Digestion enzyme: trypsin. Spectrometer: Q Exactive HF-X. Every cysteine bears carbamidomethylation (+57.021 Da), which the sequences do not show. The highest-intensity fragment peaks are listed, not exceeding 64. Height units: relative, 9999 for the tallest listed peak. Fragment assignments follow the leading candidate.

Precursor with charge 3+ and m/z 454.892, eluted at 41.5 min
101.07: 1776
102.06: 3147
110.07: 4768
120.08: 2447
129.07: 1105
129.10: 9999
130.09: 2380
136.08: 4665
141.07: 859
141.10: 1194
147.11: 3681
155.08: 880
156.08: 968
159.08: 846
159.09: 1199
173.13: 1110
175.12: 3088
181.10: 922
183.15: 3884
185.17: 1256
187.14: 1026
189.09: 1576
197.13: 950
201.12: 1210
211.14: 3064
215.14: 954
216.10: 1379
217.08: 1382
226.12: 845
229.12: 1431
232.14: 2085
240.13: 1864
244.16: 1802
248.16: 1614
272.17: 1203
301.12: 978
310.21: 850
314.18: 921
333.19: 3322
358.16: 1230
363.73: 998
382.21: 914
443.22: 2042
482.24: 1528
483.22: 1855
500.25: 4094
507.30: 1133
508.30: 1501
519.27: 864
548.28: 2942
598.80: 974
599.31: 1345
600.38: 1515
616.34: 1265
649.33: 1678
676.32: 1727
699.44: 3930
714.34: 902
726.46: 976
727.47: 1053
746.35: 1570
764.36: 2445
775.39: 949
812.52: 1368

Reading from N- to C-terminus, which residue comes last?
The residue is lysine (K).

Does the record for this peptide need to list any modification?
No, there is none to report.

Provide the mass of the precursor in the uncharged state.
With 1.00728 as the proton mass, (m/z − 1.00728) × 3 = 1361.654 Da.

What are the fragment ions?
y(1) = 147.11; y(2) = 333.19; y(4) = 548.28; y(5) = 649.33; y(6) = 764.36; b(3) = 314.18; b(4) = 443.22; b(5) = 500.25; b(6) = 599.31; b(7) = 714.34; y(1)-H2O = 129.10; y(1)-NH3 = 130.09; y(6)-H2O = 746.35; b(5)-H2O = 482.24; b(5)-NH3 = 483.22; Imm-Q = 101.07; Imm-E = 102.06; Imm-W = 159.09

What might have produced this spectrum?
{"KANEGVDTSQWK": "99%"}

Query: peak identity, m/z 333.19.
The identity of the m/z 333.19 peak is y(2): the last 2 residues (WK), charge 1+.

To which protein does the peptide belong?
Hyaluronan/mRNA-binding protein domain-containing protein (DPMN_092745, A0A9D4R0C1, Dreissena polymorpha), residues 279 to 290.

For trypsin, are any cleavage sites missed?
The number of missed sites is 1: after K1.